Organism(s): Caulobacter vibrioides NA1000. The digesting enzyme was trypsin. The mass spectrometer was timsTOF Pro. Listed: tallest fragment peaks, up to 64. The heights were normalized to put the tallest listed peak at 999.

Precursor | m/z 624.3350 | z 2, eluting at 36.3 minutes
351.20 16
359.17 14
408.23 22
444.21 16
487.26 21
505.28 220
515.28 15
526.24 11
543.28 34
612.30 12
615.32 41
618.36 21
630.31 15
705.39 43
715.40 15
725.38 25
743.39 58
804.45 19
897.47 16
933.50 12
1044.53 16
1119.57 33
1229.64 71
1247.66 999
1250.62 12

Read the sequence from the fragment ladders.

Precursor: m/z 624.3350; charge: 2+; neutral mass: 1246.655 Da.

y ions read from the C-terminal end; the starting point is water plus a proton (19.018):
y? 351.20: +332.18 = an unresolved gap
y? 408.23: +57.03 = G
y? 505.28: +97.05 = P
y? 618.36: +113.08 = L/I
y? 705.39: +87.03 = S
y? 804.45: +99.06 = V
y? 933.50: +129.05 = E
y? 1119.57: +186.07 = a gap, perhaps W, or A + D, or E + G
The last y ion falls 128.09 short of MH+, which corresponds to K

From a start of one proton (1.007), the b ions read from the N-terminal end:
b? 444.21: +443.20 = an unresolved gap
b? 543.28: +99.07 = V
b? 630.31: +87.03 = S
b? 743.39: +113.08 = L/I
b? 897.47: +154.08 = a gap, perhaps G + P
b? 1044.53: +147.06 = F
Delta (MH+ - H2O - last b): 185.12 = a gap, perhaps G + K

Combined: K[186.07]EVSLPGF[185.12]. These steps give only the mass of each gap. Each L may be isoleucine.

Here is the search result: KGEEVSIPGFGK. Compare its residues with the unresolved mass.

GE accounts for the 186.07 gap (calc. 186.064).
GK accounts for the 185.12 gap (calc. 185.116).
Whole peptide: calculated 1246.656 Da, measured 1246.655.

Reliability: 99%
Assignments: 351.20 = y3, 359.17 = PGFG internal, 408.23 = y4, 444.21 = b4, 505.28 = y5, 515.28 = a5, 526.24 = b5-NH3, 543.28 = b5, 612.30 = b6-H2O, 615.32 = parent-H2O²⁺, 618.36 = y6, 630.31 = b6, 705.39 = y7, 715.40 = a7, 725.38 = b7-H2O, 743.39 = b7, 804.45 = y8, 897.47 = b9, 933.50 = y9, 1044.53 = b10, 1119.57 = y11, 1247.66 = parent